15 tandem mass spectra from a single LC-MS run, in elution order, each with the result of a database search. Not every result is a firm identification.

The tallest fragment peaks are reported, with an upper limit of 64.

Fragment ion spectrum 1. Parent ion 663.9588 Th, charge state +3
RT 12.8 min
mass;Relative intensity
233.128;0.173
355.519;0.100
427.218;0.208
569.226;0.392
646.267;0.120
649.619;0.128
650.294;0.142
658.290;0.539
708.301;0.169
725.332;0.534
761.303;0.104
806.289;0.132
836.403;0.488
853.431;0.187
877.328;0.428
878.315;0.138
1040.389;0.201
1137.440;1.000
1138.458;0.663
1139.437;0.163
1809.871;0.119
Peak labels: 427.218 = b7^2; 569.226 = y9^2; 646.267 = y5; 658.290 = prec-NH3^3; 708.301 = b6-NH3; 725.332 = b6; 806.289 = y6; 836.403 = b7-NH3; 853.431 = b7; 877.328 = y7; 1040.389 = y8; 1137.440 = y9
Interpretation: [Carbamyl]-RTHTGEKPYAC[Carbamidomethyl]SHC[Carbamidomethyl]DK
Posterior probability: 90%
Chemical formula: C80H124N28O28S2
Error: -1.8 ppm
Share of listed intensity explained: 72%
Taxon: Homo sapiens

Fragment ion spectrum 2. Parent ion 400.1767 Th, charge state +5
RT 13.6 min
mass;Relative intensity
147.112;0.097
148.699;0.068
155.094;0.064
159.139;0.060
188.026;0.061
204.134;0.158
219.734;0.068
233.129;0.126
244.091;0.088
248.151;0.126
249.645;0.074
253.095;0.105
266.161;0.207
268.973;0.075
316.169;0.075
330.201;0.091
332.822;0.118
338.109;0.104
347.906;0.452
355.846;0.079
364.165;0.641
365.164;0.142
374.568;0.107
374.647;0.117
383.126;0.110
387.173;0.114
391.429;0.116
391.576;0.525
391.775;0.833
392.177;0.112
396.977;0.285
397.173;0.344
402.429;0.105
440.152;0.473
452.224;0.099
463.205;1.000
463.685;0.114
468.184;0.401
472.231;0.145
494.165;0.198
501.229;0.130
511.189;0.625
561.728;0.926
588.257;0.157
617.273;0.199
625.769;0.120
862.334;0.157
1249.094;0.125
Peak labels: 147.112 = y1; 204.134 = y2; 244.091 = DGA internal; 253.095 = HD internal; 266.161 = HK internal; 364.165 = y3; 374.647 = y6^2; 383.126 = b3; 440.152 = b4; 463.205 = y11^3; 501.229 = y4; 511.189 = b5; 561.728 = y9^2; 588.257 = y5; 625.769 = y10^2; 862.334 = y7
Interpretation: [Carbamyl]-SHDGAVHKPYNC[Carbamidomethyl]SHC[Carbamidomethyl]GK
Posterior probability: 99%
Chemical formula: C81H121N29O27S2
Error: +2.2 ppm
Share of listed intensity explained: 48%
Taxon: Homo sapiens

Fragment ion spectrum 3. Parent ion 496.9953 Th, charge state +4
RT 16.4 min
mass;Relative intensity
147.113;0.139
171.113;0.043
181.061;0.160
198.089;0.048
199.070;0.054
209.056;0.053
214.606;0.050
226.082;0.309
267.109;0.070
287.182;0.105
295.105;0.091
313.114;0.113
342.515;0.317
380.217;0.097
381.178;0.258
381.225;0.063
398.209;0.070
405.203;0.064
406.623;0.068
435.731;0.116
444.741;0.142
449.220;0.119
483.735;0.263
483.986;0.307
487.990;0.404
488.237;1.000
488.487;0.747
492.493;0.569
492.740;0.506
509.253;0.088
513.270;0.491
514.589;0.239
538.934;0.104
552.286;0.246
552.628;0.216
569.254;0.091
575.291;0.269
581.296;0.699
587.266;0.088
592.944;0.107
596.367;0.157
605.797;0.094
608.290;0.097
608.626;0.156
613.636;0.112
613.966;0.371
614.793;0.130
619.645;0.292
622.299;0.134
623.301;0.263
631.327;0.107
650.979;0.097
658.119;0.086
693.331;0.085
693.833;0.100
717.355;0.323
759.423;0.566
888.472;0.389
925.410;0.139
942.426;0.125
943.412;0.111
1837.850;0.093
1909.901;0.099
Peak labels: 147.113 = y1; 226.082 = b2-H2O; 267.109 = HE internal; 313.114 = b3-H2O; 342.515 = y8^3; 380.217 = y6^2; 435.731 = y7-H2O^2; 444.741 = y7^2; 492.493 = prec-H2O^4; 492.740 = prec-NH3^4; 513.270 = y8^2; 514.589 = y13^3; 552.286 = y14^3; 581.296 = y15^3; 596.367 = y5; 693.331 = y12^2; 693.833 = y12^2 isotope; 759.423 = y6; 888.472 = y7; 942.426 = b9-H2O; 943.412 = b9-NH3
Interpretation: ENSLRGTSDHEYHRGVK
Posterior probability: 99%
Chemical formula: C82H129N29O29
Error: +0.5 ppm
Share of listed intensity explained: 43%
Taxon: Homo sapiens

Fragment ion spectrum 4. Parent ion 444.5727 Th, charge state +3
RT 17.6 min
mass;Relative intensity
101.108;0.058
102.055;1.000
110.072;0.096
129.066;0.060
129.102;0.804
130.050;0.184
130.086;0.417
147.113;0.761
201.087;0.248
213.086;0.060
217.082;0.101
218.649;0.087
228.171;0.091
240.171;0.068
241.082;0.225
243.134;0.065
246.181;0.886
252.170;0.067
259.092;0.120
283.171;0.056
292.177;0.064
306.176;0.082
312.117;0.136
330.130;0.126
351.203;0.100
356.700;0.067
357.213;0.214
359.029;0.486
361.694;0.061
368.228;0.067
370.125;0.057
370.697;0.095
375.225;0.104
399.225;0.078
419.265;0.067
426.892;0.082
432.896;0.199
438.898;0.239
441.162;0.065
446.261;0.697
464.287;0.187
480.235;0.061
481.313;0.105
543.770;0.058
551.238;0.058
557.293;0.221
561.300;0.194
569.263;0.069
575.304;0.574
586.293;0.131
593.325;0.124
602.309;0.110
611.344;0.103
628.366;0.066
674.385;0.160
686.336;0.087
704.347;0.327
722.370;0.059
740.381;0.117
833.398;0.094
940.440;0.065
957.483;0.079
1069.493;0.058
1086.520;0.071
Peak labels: 101.108 = a1; 102.055 = imm(E); 129.102 = b2^2; 130.086 = y1-NH3; 147.113 = y1; 201.087 = EA internal; 228.171 = y2-H2O; 240.171 = b2-NH3; 241.082 = EE-H2O internal; 243.134 = LE internal; 246.181 = y2; 259.092 = EE internal; 306.176 = b5-NH3^2; 312.117 = EEA-H2O internal; 330.130 = EEA internal; 357.213 = y3-H2O; 370.697 = b6-NH3^2; 375.225 = y3; 438.898 = prec-NH3^3; 446.261 = y4; 481.313 = b4-H2O; 543.770 = b9^2; 557.293 = y5-H2O; 575.304 = y5; 602.309 = y10^2; 611.344 = b5-NH3; 628.366 = b5; 686.336 = y6-H2O; 704.347 = y6; 740.381 = b6-NH3; 957.483 = b8
Interpretation: KKLEEEEAEVK
Posterior probability: 99%
Chemical formula: C57H98N14O22
Error: -1.3 ppm
Share of listed intensity explained: 71%
Taxon: Homo sapiens

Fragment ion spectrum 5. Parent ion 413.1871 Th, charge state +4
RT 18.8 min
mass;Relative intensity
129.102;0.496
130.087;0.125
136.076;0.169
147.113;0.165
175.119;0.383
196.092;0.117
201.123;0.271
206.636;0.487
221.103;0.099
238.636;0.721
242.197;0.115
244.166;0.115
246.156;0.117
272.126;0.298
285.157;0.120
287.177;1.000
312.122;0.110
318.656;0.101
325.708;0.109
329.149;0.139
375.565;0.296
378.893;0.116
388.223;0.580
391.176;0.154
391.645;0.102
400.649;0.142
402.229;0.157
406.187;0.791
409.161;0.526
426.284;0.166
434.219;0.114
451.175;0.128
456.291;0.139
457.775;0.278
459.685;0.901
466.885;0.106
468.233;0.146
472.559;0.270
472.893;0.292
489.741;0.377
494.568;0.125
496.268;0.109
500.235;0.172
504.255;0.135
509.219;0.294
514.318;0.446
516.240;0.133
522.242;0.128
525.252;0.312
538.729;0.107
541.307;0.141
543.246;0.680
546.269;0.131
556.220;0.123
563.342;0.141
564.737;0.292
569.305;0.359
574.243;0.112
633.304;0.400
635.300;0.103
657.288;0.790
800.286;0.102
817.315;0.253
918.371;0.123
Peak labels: 175.119 = y1; 196.092 = b3^2; 201.123 = VT internal; 246.156 = y2; 272.126 = y4^2; 329.149 = y5^2; 391.176 = b3; 400.649 = y6-NH3^2; 406.187 = y3; 409.161 = y6^2; 451.175 = y7-NH3^2; 459.685 = y7^2; 472.559 = y11^3; 472.893 = y11^3 isotope; 504.255 = b4; 509.219 = y8^2; 543.246 = y4; 546.269 = M[Oxidation]RIE internal; 564.737 = y9-H2O^2; 569.305 = b5-CH4SO; 633.304 = b5; 657.288 = y5; 800.286 = y6-NH3; 817.315 = y6; 918.371 = y7
Interpretation: SM[Oxidation]RIEVTC[Carbamidomethyl]NHC[Carbamidomethyl]AR
Posterior probability: 99%
Chemical formula: C63H108N24O22S3
Error: -2.4 ppm
Share of listed intensity explained: 48%
Taxon: Homo sapiens

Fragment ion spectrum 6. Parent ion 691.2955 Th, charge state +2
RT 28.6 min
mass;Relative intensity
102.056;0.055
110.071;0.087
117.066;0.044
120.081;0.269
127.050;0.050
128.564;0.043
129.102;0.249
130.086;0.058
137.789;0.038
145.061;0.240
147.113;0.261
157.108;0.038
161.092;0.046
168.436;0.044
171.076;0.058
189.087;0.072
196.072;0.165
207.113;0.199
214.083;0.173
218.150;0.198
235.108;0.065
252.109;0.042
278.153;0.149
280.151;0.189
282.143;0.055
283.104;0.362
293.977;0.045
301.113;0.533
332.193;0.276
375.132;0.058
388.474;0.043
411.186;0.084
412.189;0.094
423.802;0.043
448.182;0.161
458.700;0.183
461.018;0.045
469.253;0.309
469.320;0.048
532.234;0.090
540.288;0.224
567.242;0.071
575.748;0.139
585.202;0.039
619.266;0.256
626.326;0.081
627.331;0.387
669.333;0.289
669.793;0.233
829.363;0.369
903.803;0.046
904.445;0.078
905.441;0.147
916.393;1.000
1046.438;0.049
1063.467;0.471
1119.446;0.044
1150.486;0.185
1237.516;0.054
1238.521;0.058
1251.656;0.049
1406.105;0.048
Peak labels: 102.056 = imm(E); 110.071 = imm(H); 117.066 = a1; 120.081 = imm(F); 129.102 = y1-H2O; 130.086 = y1-NH3; 145.061 = b1; 147.113 = y1; 207.113 = SF-CO internal; 214.083 = b2-H2O; 218.150 = y2; 235.108 = SF internal; 252.109 = HN internal; 301.113 = b3-H2O; 332.193 = y3; 448.182 = b4-H2O; 458.700 = y8^2; 469.253 = y4; 532.234 = y9^2; 540.288 = y5; 567.242 = y10-NH3^2; 575.748 = y10^2; 619.266 = y11^2; 669.333 = y6; 829.363 = y7; 916.393 = y8; 1046.438 = y9-NH3; 1063.467 = y9; 1150.486 = y10; 1237.516 = y11; 1238.521 = y11 isotope
Interpretation: [Carbamyl]-TSSFSC[Carbamidomethyl]EAHNAK
Posterior probability: 99%
Chemical formula: C55H84N18O22S
Error: +2.6 ppm
Share of listed intensity explained: 69%
Taxon: Homo sapiens

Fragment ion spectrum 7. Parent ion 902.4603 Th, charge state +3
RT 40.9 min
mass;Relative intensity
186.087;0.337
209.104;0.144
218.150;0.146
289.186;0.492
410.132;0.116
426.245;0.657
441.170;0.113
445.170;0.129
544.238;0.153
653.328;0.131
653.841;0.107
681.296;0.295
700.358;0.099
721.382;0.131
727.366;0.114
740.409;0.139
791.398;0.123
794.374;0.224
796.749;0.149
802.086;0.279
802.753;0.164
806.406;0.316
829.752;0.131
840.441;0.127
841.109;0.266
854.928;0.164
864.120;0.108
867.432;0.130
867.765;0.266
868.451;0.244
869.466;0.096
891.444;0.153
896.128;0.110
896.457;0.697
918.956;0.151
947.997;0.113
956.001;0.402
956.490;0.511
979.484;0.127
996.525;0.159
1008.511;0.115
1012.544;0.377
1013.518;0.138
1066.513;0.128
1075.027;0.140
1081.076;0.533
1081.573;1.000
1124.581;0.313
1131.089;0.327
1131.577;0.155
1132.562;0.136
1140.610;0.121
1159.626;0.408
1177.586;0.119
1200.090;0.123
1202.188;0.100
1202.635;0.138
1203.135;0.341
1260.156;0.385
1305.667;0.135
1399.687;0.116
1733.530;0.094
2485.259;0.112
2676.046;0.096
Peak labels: 186.087 = b2; 209.104 = HA internal; 218.150 = y2; 289.186 = y3; 426.245 = y4; 445.170 = b5; 544.238 = b6; 653.328 = b12^2; 681.296 = b7; 700.358 = y12^2; 740.409 = y7; 794.374 = b8; 802.086 = y21^3; 854.928 = b15^2; 868.451 = y8; 896.128 = prec-H2O^3; 896.457 = prec-NH3^3; 918.956 = b16^2; 956.001 = y16^2; 979.484 = y9-NH3; 996.525 = y9; 1012.544 = y17^2; 1075.027 = b19-NH3^2; 1081.076 = y18^2; 1081.573 = y18^2 isotope; 1124.581 = y10; 1200.090 = b21-NH3^2; 1202.635 = y21^2; 1203.135 = y21^2 isotope; 1260.156 = y22^2; 1305.667 = b12; 1399.687 = y12
Interpretation: NADSGVHLNRLQFQQQQNSIHAAK as its M+1 isotope
Posterior probability: 90%
Chemical formula: C114H182N40O37
Share of listed intensity explained: 63%
Taxon: Homo sapiens

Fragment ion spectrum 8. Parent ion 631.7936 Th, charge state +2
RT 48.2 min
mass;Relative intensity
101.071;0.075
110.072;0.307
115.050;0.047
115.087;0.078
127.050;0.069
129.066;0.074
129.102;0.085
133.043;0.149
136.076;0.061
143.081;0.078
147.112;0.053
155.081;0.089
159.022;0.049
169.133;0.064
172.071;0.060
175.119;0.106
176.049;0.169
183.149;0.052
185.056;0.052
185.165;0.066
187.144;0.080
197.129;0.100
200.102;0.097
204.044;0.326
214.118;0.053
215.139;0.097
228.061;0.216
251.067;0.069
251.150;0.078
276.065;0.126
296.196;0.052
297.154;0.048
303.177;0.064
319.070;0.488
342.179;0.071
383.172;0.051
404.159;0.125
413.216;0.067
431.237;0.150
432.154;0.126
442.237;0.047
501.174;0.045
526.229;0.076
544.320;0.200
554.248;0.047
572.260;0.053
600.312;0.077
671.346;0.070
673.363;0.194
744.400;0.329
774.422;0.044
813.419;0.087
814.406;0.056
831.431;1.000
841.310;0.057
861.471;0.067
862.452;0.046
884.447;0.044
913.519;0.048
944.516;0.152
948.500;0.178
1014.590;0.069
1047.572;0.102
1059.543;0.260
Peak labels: 101.071 = imm(Q); 133.043 = imm(C(cam)); 175.119 = y1; 176.049 = a1; 204.044 = b1; 303.177 = y2; 319.070 = b2; 404.159 = a3; 431.237 = y3; 432.154 = b3; 501.174 = b4-H2O; 544.320 = y4; 673.363 = y5; 744.400 = y6; 813.419 = y7-H2O; 814.406 = y7-NH3; 831.431 = y7; 944.516 = y8; 1059.543 = y9
Interpretation: [Carbamyl]-C[Carbamidomethyl]DISAEIQQR
Posterior probability: 99%
Chemical formula: C49H83N17O20S
Error: +0.4 ppm
Share of listed intensity explained: 54%
Taxon: Homo sapiens

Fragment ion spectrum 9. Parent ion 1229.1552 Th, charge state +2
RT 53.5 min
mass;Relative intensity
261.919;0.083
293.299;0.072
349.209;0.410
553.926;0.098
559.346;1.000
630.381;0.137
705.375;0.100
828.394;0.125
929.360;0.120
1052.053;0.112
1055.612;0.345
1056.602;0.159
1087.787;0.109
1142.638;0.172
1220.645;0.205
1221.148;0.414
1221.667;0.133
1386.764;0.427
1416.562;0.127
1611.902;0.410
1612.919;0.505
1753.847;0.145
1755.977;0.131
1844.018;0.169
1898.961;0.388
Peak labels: 349.209 = y3; 559.346 = y5; 630.381 = y6; 1055.612 = y10; 1142.638 = y11; 1220.645 = prec-NH3^2; 1221.148 = prec-NH3^2 isotope; 1386.764 = y13; 1611.902 = y15; 1612.919 = y15 isotope; 1755.977 = y17; 1898.961 = b20
Interpretation: TGQAGSLSGSPKPFSPQLSAPITTK
Posterior probability: 90%
Chemical formula: C108H177N29O36
Error: +1.9 ppm
Share of listed intensity explained: 75%
Taxon: Homo sapiens

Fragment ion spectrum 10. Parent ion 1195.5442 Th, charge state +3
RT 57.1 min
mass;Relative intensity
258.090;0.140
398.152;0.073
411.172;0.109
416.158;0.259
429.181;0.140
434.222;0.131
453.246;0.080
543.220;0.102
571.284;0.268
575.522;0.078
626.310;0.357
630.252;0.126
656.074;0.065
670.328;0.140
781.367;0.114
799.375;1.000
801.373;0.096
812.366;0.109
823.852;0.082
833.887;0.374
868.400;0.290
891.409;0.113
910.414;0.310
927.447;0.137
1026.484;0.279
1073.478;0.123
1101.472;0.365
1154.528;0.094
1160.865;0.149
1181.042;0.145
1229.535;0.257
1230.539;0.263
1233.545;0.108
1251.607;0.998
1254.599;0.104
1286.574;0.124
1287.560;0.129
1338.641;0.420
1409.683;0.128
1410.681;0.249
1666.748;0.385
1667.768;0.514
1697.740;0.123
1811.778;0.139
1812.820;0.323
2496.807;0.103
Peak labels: 258.090 = PC[Carbamidomethyl] internal; 416.158 = PC[Carbamidomethyl]AS internal; 434.222 = y4; 453.246 = PQVQ internal; 571.284 = y5; 626.310 = y11^2; 781.367 = y7-H2O; 799.375 = y7; 833.887 = y15^2; 910.414 = y8-NH3; 927.447 = y8; 1026.484 = y9; 1251.607 = y11; 1338.641 = y12; 1409.683 = y13; 1666.748 = y15
Interpretation: [Acetyl]-QMSVNSSIMGMQGPNLSNPC[Carbamidomethyl]ASPQVQPMHSEAK
Posterior probability: 90%
Chemical formula: C146H238N44O51S5
Error: +3.4 ppm
Share of listed intensity explained: 53%
Taxon: Homo sapiens

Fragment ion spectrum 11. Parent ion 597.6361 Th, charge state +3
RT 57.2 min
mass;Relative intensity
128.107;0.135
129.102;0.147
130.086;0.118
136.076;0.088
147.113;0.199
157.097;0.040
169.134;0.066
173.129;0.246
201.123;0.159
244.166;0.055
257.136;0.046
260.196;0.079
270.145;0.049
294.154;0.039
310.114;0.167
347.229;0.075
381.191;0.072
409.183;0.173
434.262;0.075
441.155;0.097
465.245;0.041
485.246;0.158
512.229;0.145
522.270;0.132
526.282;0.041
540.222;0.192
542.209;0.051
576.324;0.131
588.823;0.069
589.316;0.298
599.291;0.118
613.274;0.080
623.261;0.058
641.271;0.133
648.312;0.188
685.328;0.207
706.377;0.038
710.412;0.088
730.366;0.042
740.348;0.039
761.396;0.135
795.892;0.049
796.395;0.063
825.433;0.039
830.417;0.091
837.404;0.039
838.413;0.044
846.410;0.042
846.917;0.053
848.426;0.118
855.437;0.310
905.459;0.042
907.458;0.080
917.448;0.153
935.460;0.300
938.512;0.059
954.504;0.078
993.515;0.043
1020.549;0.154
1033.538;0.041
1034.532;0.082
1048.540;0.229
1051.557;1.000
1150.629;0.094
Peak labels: 129.102 = y1-H2O; 130.086 = y1-NH3; 136.076 = imm(Y); 147.113 = y1; 157.097 = VG internal; 173.129 = a2; 201.123 = b2; 294.154 = GHV internal; 310.114 = N[Deamidated]GH internal; 409.183 = N[Deamidated]GHV internal; 441.155 = MN[Deamidated]GH internal; 465.245 = y4; 522.270 = y5; 526.282 = y10^2; 613.274 = a6; 623.261 = b6-H2O; 641.271 = b6; 685.328 = y6; 730.366 = y14^2; 740.348 = b7; 795.892 = y15^2; 796.395 = y15^2 isotope; 838.413 = y8-NH3; 846.410 = y16^2; 846.917 = y16^2 isotope; 855.437 = y8; 954.504 = y9; 1034.532 = y10-NH3; 1051.557 = y10; 1150.629 = y11
Interpretation: VTMN[Deamidated]GHVPVGLYGNGFK
Posterior probability: 99%
Chemical formula: C81H123N21O23S
Error: +2.4 ppm
Share of listed intensity explained: 53%
Taxon: Homo sapiens

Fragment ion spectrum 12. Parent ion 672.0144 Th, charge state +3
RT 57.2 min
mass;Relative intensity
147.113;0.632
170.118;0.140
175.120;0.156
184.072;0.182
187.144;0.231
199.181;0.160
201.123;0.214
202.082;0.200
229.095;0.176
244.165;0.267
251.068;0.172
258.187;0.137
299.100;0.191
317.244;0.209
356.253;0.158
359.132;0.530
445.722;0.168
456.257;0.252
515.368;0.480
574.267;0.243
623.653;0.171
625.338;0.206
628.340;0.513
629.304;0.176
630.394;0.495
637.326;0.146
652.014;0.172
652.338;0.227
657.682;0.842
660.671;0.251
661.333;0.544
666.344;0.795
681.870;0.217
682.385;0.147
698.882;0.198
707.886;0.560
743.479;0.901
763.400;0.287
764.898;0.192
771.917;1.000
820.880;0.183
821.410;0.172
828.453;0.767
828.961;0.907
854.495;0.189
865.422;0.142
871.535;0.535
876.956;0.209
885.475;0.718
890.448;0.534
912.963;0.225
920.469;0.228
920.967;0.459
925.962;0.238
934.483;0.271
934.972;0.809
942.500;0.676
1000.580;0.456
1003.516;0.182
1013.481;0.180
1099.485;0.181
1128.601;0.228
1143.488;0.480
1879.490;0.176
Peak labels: 147.113 = y1; 229.095 = NN internal; 258.187 = y4^2; 359.132 = b3; 515.368 = y4; 630.394 = y5; 666.344 = prec-NH3^3; 698.882 = y11-NH3^2; 743.479 = y6; 763.400 = y12-NH3^2; 771.917 = y12^2; 828.453 = y13^2; 828.961 = y13^2 isotope; 871.535 = y7; 876.956 = y14-NH3^2; 885.475 = y14^2; 925.962 = b15-NH3^2; 942.500 = y15^2; 1000.580 = y8
Interpretation: [Carbamyl]-SNNLEREQEQLDRIVK
Posterior probability: 99%
Chemical formula: C82H140N28O31
Error: -1.3 ppm
Share of listed intensity explained: 46%
Taxon: Homo sapiens

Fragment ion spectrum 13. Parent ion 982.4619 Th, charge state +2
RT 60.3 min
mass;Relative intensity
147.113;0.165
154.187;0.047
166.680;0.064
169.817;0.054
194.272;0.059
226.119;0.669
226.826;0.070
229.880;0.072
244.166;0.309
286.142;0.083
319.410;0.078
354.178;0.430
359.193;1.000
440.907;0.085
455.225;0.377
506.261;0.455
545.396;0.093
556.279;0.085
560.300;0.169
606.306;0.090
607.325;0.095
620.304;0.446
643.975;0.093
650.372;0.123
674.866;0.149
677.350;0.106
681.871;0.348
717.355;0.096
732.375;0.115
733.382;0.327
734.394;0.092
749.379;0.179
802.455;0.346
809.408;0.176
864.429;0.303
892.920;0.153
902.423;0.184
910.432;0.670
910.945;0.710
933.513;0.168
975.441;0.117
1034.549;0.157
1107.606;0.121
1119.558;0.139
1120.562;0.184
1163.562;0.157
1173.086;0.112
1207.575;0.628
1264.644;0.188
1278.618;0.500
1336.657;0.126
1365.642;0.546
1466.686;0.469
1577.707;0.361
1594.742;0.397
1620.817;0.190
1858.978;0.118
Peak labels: 147.113 = y1; 226.119 = PQ internal; 354.178 = PQQ internal; 359.193 = y3; 455.225 = PQQT internal; 506.261 = y4; 620.304 = y5; 733.382 = y6; 864.429 = y7; 910.432 = y16^2; 1120.562 = y9; 1207.575 = y10; 1278.618 = y11; 1365.642 = y12; 1466.686 = y13; 1577.707 = y14-NH3; 1594.742 = y14
Interpretation: [Carbamyl]-TPQQTSASQQMLNFPDK
Posterior probability: 99%
Chemical formula: C82H130N24O30S
Error: -0.7 ppm
Share of listed intensity explained: 57%
Taxon: Homo sapiens

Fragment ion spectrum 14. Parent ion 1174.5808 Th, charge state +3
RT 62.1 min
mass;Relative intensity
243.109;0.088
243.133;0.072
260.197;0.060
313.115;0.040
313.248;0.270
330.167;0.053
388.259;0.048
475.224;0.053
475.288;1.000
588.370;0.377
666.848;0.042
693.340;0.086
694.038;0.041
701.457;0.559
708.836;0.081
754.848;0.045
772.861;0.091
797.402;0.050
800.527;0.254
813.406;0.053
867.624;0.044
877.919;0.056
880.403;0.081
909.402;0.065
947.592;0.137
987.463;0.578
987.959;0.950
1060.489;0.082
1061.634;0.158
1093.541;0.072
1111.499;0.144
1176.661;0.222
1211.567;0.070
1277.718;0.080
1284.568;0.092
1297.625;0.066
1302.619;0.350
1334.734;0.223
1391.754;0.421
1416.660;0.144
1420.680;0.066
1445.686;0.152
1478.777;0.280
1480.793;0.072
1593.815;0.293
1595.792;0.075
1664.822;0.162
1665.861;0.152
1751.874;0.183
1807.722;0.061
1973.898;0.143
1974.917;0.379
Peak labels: 243.109 = NQ internal; 243.133 = LE internal; 260.197 = y2; 330.167 = LES internal; 388.259 = y3; 475.288 = y4; 588.370 = y5; 701.457 = y6; 797.402 = y15^2; 800.527 = y7; 947.592 = y8; 1061.634 = y9; 1176.661 = y10; 1277.718 = y11; 1334.734 = y12; 1391.754 = y13; 1478.777 = y14; 1593.815 = y15; 1751.874 = y17
Interpretation: PKLESKPSN[Deamidated]GDSSSINQSADSGGTDNFVLISQLK
Posterior probability: 70%
Alternatives: PKLESKPSNGDSSSINQ[Deamidated]SADSGGTDNFVLISQLK, 10%; PKLESKPSNGDSSSIN[Deamidated]QSADSGGTDNFVLISQLK, 10%; anything else, 10%
Taxon: Homo sapiens

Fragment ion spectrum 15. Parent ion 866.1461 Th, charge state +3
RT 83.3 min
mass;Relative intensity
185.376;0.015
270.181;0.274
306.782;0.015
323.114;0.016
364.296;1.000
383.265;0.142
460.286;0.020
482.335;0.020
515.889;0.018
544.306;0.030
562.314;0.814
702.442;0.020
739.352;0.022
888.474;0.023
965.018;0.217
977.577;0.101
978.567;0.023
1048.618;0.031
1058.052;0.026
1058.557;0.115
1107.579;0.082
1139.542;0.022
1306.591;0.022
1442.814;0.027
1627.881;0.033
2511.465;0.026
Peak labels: 270.181 = b2; 383.265 = b3; 482.335 = b4; 965.018 = y19^2; 977.577 = y9; 1048.618 = y10; 1058.052 = y21^2; 1107.579 = y22^2; 1442.814 = y14; 1627.881 = y16
Interpretation: [Carbamyl]-ILIVGEPGFGQGSHLAPAVIHALEK
Posterior probability: 90%
Chemical formula: C119H190N32O33
Error: -0.3 ppm
Share of listed intensity explained: 30%
Taxon: Homo sapiens

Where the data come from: Taxon: Homo sapiens. Conditions of this sample: strain: U2OS; treatment: untreated; time: 0 h; extract: His10-SUMO-2 conjugate purification (denaturing). Enzyme used for proteolysis: trypsin. Method used for fragmentation: HCD.